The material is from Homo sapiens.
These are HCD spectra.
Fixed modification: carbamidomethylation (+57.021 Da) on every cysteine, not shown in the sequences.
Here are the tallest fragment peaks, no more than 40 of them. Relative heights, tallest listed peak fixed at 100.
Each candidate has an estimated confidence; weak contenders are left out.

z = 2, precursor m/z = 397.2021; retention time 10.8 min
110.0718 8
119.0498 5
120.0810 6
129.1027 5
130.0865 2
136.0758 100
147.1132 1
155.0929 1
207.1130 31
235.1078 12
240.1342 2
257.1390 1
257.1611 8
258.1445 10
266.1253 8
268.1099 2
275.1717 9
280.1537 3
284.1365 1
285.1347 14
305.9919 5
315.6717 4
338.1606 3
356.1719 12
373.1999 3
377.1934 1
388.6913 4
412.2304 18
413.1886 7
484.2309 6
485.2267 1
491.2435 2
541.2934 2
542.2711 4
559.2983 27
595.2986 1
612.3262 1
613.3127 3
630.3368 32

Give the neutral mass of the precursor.
Computed: 792.390 Da. Method: (m/z − 1.00728) × 2.

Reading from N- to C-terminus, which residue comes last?
Lysine, symbol K.

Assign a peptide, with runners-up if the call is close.
YAFHQK
Conf.: almost certain, 99%

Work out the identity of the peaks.
110.0718 imm. H; 120.0810 imm. F; 129.1027 y1-H2O; 130.0865 y1-NH3; 136.0758 imm. Y; 147.1132 y1; 207.1130 a2; 235.1078 b2; 257.1390 int(FH-CO); 257.1611 y2-H2O; 258.1445 y2-NH3; 266.1253 int(HQ); 275.1717 y2; 280.1537 y4++; 285.1347 int(FH); 315.6717 y5++; 356.1719 int(AFH); 388.6913 parent-NH3++; 412.2304 y3; 484.2309 int(AFHQ); 542.2711 y4-NH3; 559.2983 y4; 613.3127 y5-NH3; 630.3368 y5